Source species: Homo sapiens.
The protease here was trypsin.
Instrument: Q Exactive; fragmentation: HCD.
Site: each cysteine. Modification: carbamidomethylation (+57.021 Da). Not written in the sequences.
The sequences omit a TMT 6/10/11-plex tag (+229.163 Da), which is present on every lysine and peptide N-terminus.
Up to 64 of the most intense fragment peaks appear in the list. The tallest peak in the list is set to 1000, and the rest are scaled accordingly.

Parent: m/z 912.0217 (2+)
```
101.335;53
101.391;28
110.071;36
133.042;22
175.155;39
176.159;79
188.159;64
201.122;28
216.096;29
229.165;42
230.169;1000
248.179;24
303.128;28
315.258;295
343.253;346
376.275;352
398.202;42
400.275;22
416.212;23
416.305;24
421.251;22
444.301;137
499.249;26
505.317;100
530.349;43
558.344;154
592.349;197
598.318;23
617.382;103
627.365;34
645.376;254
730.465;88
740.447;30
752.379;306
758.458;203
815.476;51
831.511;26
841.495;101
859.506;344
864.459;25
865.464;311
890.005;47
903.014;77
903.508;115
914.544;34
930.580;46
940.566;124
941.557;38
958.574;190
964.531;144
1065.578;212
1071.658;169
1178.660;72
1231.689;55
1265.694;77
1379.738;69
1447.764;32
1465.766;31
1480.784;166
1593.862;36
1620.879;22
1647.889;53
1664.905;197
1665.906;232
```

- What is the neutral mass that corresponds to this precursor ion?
  1822.029 Da = 2 × (m/z − 1.00728).

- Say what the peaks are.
  230.169: cleaved tag, 376.275: y1+, 343.253: b1+, 859.506: b6+, 865.464: y5+, 752.379: y4+, 315.258: a1+, 645.376: b4+, 1065.578: y7+, 758.458: b5+, 592.349: y3+, 958.574: b7+, 1071.658: b8+, 1480.784: y11+, 558.344: b3+, 964.531: y6+, 444.301: b2+, 940.566: b7-H2O+, 903.508: p-NH3++, 617.382: a4+, 841.495: b6-H2O+, 505.317: y2+, 730.465: a5+, 903.014: p-H2O++, 1265.694: y9+, 1178.660: y8+, 1379.738: y10+, 1231.689: b9+, 930.580: a7+, 530.349: a3+, 941.557: b7-NH3+, 627.365: b4-H2O+, 1447.764: b11+, 740.447: b5-H2O+, 216.096: internal TN, 303.128: internal TNS, 201.122: internal SL, 831.511: a6+, 416.305: a2+, 416.212: internal TNSL, 133.042: Imm-C(cam)

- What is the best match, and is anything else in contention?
  ITNSLTVLCSEK
Chance of being right: 0.99
Also possible: none found

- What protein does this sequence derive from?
  Eukaryotic translation initiation factor 3 subunit J (EIF3J, O75822), residues 199 to 210.

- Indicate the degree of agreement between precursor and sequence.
  theoretical_mz=912.0211; error=+0.7 ppm.

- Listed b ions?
  b1, b2, b3, b4, b5, b6, b7, b8, b9 and b11.